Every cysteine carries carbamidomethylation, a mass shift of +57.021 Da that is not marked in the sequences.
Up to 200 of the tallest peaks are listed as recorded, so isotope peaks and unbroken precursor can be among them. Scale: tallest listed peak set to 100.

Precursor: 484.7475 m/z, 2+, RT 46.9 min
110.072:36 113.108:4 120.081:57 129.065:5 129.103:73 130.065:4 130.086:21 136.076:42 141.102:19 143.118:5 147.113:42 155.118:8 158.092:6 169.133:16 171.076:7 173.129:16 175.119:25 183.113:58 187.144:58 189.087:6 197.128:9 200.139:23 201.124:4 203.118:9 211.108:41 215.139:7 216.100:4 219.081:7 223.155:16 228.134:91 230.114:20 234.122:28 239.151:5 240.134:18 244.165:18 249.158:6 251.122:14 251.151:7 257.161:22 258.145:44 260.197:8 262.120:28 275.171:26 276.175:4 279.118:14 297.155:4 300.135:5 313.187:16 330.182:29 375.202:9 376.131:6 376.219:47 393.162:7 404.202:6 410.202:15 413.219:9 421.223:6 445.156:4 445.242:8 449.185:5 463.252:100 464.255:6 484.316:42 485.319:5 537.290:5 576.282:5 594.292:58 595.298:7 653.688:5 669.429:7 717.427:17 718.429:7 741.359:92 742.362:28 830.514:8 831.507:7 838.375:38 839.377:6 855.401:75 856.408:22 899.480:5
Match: INFMSTQK (99%)
Mods: none; Calculated monoisotopic mass: 967.4797 Da; Precursor mass error: +0.8 ppm; Intensity explained: 63%; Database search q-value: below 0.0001; Source protein: NADH dehydrogenase [ubiquinone] iron-sulfur protein 4, mitochondrial (LOC101264166, A0A3Q7FZ28)
Peak identities:
120.081  immonium F
129.103  y1-H2O
130.086  y1-NH3
147.113  y1
171.076  int. ST-H2O
189.087  int. ST
200.139  a2
211.108  b2-NH3
219.081  int. MS
228.134  b2
230.114  int. TQ
234.122  int. NF-CO
251.122  int. FM-CO
257.161  y2-H2O
258.145  y2-NH3
262.120  int. NF
275.171  y2
276.175  y2 isotope
279.118  int. FM
375.202  b3
376.219  y3
393.162  int. NFM
445.242  y4-H2O
463.252  y4
464.255  y4 isotope
576.282  y5-H2O
594.292  y5
595.298  y5 isotope
741.359  y6
742.362  y6 isotope
838.375  y7-NH3
839.377  y7-NH3 isotope
855.401  y7
856.408  y7 isotope

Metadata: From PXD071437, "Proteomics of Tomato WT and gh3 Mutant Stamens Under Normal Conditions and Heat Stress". In terms of species, the sample is from Solanum lycopersicum. The sample: strain: Micro-Tom; material: stamens from 10 mm floral buds. The digesting enzyme was trypsin. Instrument | Q Exactive.